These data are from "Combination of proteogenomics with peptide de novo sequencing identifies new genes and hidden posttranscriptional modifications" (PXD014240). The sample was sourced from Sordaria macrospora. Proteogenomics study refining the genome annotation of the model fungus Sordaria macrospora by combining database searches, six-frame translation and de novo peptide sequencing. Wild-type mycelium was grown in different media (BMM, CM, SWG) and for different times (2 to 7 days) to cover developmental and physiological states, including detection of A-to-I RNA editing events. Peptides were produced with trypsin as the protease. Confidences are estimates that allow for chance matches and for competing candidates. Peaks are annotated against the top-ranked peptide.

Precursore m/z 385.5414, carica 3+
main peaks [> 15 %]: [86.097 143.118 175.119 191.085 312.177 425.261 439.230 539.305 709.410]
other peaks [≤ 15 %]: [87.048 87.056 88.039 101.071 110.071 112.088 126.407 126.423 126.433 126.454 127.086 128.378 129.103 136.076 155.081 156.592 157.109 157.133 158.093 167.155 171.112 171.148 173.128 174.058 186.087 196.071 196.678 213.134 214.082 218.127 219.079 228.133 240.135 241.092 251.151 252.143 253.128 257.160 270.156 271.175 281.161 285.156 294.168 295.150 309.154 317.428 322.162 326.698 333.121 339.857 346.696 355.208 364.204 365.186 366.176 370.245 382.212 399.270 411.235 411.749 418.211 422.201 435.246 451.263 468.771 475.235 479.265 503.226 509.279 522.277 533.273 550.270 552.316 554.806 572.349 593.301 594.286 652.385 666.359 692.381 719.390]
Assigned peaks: y1+ +R (175.119) | y2+ +H (312.177) | y2++ (156.592) | y3+ +I (425.261) | y3++ (213.134) | y4+ +N (539.305) | y4++ (270.156) | y5+ +L (652.385) | y5++ (326.698) | y6+ +G (709.410) | y6++ (355.208) | y7++ +I (411.749) | y9++ +GG (468.771) | b2+ +M[Oxidation]A (219.079) | b4+ +GG (333.121) | b6+ +IG (503.226) | y1-H2O+ (157.109) | y1-NH3+ (158.093) | y2-H2O+ (294.168) | y2-NH3+ (295.150) | y4-NH3+ (522.277) | y6-NH3+ (692.381) | y6-NH3++ (346.696) | b2-CH4SO+ (155.081) | b6-CH4SO+ (439.230) | b7-CH4SO+ (552.316) | b8-CH4SO+ (666.359) | a2+ (191.085) | a6+ (475.235) | int(GI-CO) (143.118) | int(GI) (171.112) | int(AGG) (186.087) | int(LN) (228.133) | int(IH) (251.151) | int(GLN) (285.156) | immonium L/I (86.097) | immonium N (87.056) | immonium H (110.071) | immonium R-NH3 (112.088)
Proposed sequence: M[Oxidation]AGGIGLNIHR 0.99
Modifications: oxidation on M1
Calculated monoisotopic mass: 1153.6026 Da
Error: -0.2 ppm
Matched intensity: 75%
Cleavages seen: 8 of 10
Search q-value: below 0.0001
Protein: Ribonucleoside-diphosphate reductase (SMACR_07771, A0A8S8ZNK6)
Location: 244-254
Protein's organism: Sordaria macrospora
Precursor neutral mass: 1153.602 Da